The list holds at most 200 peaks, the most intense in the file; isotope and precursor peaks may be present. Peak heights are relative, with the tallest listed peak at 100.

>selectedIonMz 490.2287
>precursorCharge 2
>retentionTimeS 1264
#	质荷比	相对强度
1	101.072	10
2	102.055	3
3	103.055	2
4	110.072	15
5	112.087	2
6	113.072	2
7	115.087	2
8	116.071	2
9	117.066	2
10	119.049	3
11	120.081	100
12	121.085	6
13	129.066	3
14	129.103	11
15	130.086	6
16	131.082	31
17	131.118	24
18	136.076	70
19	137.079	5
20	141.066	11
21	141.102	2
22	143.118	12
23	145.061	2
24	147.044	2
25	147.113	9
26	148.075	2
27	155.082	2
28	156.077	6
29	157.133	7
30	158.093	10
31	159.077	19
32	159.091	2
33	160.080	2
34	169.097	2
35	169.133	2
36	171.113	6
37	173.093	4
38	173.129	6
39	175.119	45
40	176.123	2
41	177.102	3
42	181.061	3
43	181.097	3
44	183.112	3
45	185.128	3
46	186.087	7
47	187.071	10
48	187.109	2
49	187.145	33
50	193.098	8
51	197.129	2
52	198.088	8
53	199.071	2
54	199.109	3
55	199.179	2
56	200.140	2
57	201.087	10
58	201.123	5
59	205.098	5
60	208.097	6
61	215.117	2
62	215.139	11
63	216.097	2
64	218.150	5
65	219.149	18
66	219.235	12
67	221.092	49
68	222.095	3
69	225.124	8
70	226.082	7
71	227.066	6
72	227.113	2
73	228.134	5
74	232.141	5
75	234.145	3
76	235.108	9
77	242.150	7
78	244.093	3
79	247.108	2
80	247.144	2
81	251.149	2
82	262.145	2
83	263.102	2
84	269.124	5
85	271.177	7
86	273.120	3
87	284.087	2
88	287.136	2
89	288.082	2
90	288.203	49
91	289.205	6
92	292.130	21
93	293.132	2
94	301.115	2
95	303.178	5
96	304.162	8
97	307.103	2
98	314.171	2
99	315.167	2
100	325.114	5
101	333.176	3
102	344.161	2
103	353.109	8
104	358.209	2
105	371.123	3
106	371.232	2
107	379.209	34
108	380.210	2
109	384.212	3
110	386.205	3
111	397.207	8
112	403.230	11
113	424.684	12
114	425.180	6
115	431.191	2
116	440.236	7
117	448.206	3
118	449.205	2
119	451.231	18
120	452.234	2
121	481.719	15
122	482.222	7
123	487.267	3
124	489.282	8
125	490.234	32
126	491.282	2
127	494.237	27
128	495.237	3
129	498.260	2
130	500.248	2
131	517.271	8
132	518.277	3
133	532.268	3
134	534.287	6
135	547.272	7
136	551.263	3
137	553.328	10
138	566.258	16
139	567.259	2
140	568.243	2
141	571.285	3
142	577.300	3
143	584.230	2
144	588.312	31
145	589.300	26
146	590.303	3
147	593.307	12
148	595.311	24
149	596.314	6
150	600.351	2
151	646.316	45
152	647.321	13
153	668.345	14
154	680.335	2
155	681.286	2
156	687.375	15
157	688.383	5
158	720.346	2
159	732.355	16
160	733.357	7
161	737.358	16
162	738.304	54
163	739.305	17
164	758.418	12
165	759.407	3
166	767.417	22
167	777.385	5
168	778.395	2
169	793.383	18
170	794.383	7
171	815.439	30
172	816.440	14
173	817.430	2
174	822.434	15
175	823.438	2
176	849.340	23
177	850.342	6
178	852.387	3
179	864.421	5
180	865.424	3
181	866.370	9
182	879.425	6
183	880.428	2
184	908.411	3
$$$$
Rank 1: LQGDDFER [high]
Molecular formula: C41H62N12O16
Theoretical neutral mass: 978.4407 Da
Bond coverage: 7 of 7
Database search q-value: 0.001
Order not shown by the fragments: none
Labelled peaks: 175.119 [y_1+] | 304.162 [y_2+] | 451.231 [y_3+] | 566.258 [y_4+] | 681.286 [y_5+] | 738.304 [y_6+] | 866.370 [y_7+] | 242.150 [b_2+] | 158.093 [y_1-NH3+] | 287.136 [y_2-NH3+] | 849.340 [y_7-NH3+] | 424.684 [y_7-H2O++] | 225.124 [b_2-NH3+] | 271.177 [a_3+] | 481.719 [precursor-NH3++] | 288.082 [int GDD] | 301.115 [int QGD] | 101.072 [imm Q] | 102.055 [imm E] | 112.087 [imm R-NH3] | 120.081 [imm F] | 121.085 [imm F M+1] | 176.123 [y_1+ M+1] | 452.234 [y_3+ M+1] | 482.222 [precursor-NH3++ M+1] | 567.259 [y_4+ M+1] | 739.305 [y_6+ M+1] | 850.342 [y_7-NH3+ M+1]

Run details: Protease used: trypsin. Data acquired on Q Exactive.